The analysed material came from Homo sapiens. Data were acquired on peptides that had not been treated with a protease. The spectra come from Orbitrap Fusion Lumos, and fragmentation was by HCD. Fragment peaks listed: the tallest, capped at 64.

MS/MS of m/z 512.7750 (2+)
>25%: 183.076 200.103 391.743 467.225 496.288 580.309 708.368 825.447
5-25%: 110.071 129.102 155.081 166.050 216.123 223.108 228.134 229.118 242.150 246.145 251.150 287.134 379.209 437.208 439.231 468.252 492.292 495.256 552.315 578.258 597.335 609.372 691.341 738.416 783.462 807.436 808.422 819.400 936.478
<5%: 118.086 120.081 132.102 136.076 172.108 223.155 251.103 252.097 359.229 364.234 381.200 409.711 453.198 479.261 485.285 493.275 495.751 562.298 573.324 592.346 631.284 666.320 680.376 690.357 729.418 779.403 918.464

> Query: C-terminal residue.
Valine, symbol V.

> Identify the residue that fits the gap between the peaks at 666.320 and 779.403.
The residue mass of leucine or isoleucine (L/I) is 113.084, which matches the gap of 113.083.

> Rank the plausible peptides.
#1 AQSEIHLQV	0.99

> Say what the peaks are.
118.086: y1, 246.145: y2, 359.229: y3, 496.288: y4, 609.372: y5, 738.416: y6, 825.447: y7, 200.103: b2, 287.134: b3, 666.320: b6, 779.403: b7, 228.134: y2-H2O, 229.118: y2-NH3, 479.261: y4-NH3, 592.346: y5-NH3, 807.436: y7-H2O, 808.422: y7-NH3, 936.478: y8-NH3, 468.252: y8-H2O++, 183.076: b2-NH3, 381.200: b7-H2O++, 172.108: a2, 223.155: internal-IH-CO, 242.150: internal-LQ, 251.150: internal-IH, 364.234: internal-IHL, 379.209: internal-HLQ, 467.225: internal-SEIH, 492.292: internal-IHLQ, 493.275: internal-EIHL, 110.071: imm H

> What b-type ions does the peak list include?
b2, b3, b6 and b7.